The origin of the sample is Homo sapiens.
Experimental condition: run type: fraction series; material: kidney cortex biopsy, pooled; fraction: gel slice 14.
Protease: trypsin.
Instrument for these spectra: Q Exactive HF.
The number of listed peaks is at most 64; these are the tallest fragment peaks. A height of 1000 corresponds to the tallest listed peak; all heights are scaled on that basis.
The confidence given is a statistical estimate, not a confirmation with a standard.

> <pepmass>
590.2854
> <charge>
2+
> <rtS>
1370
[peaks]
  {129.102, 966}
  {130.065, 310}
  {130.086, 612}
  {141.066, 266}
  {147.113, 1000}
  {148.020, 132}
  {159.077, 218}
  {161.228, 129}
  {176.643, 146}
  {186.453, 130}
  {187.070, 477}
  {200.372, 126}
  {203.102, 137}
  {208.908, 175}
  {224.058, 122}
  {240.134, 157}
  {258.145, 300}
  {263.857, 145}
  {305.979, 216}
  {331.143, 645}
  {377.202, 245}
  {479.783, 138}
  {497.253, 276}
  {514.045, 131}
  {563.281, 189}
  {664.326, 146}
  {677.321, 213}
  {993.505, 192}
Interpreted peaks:
147.11  y1
377.20  y3
563.28  y4
677.32  y5
993.51  y8
497.25  y8 2+
187.07  b2
129.10  y1-H2O
130.09  y1-NH3
258.15  y2-H2O
159.08  a2
Suggested sequence: ADSTKNWTEK [99%]
Formula: C50H78N14O19; Precursor mass error: -0.4 ppm; Explained intensity: 59%; Bonds covered: 5 of 9; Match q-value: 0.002; From protein: Endophilin-B2 (SH3GLB2, Q9NR46); Residues: 46-55; Neutral mass: 1178.556 Da; Order not fixed by the main ion series: A1-D2, S3-K5, T8-E9